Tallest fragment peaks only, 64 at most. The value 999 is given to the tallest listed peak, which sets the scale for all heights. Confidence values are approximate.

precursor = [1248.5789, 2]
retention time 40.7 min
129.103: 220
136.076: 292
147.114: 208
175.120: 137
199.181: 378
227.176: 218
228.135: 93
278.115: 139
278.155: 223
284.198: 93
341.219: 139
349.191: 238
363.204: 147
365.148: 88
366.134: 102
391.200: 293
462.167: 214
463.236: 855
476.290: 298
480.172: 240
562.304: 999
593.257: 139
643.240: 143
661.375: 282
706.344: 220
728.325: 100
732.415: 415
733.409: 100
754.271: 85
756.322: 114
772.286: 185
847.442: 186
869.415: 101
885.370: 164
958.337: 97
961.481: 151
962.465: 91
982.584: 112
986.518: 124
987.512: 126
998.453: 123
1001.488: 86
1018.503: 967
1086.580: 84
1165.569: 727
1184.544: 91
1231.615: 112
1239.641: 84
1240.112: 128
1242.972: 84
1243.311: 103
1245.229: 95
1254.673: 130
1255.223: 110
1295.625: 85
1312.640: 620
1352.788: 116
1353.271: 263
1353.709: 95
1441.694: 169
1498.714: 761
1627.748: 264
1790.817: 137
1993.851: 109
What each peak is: 129.103 y1-H2O, 136.076 immonium Y, 147.114 y1, 199.181 a2, 227.176 b2, 228.135 internal-IGG, 278.115 internal-GGY, 278.155 y2, 284.198 b3, 341.219 b4, 349.191 y3, 365.148 internal-GGYS, 366.134 internal-YSD, 391.200 internal-IGGY, 463.236 y4, 562.304 y5, 661.375 y6, 706.344 b7, 732.415 y7, 847.442 y8, 869.415 b8, 961.481 y9, 998.453 b9, 1018.503 y10, 1165.569 y11, 1295.625 y12-NH3, 1312.640 y12, 1441.694 y13, 1498.714 y14, 1627.748 y15, 1790.817 y16
Peptide: IIGGYSDYEGEFFGNDAVVNAMK, 0.99
Theoretical neutral mass: 2495.1315 Da
Precursor error: +4.7 ppm
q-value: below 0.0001
Protein's organism: Methanococcus maripaludis

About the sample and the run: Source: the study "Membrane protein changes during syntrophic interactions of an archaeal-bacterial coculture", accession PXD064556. The study's record names Nitratidesulfovibrio vulgaris str. Hildenborough and Methanococcus maripaludis S2. The sample: material: whole cells; medium: CCMA medium, anaerobic, 37 °C; time: stationary phase. Proteolysis was carried out with trypsin. MS/MS on Orbitrap Exploris 480, fragmentation by HCD.